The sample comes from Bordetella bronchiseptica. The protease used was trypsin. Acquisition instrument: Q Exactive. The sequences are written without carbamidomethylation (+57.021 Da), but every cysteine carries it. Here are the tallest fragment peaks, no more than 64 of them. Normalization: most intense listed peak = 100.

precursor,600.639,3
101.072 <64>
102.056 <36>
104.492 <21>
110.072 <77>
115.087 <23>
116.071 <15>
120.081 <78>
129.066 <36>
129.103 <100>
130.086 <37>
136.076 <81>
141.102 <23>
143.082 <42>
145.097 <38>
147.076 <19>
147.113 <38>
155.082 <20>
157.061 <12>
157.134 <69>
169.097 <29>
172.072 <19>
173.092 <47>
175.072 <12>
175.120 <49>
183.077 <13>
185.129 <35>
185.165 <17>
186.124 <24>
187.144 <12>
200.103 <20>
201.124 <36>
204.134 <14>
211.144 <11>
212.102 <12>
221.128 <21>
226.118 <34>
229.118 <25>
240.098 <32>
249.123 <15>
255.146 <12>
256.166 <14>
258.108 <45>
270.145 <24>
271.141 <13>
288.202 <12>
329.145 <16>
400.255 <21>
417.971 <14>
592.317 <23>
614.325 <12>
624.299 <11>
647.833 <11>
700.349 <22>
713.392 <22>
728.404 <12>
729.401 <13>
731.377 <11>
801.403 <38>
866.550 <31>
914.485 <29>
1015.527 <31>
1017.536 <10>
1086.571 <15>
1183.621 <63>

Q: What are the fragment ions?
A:
immonium Q	101.072
immonium H	110.072
a2	147.076
b2-H2O	157.061
b2	175.072
y1	175.120
b3-H2O	258.108
internal PAT	270.145
internal AAQ	271.141
b4-H2O	329.145
y10++	592.317
y11-NH3++	647.833
y5	700.349
y6	801.403
y7	914.485
y8	1015.527
y9	1086.571
y10	1183.621

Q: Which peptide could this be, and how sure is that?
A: SSTAAAQPATLTTHTWR
Estimated probability: 99%

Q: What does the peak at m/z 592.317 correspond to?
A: m/z 592.317 is labelled y10++, which refers to the last 10 residues (PATLTTHTWR), charge 2+.

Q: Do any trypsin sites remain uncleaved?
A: No.

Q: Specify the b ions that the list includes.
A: b2.

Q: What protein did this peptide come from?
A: PF14302 domain protein (L490_2947, A0ABR4RCR7), residues 62 to 78.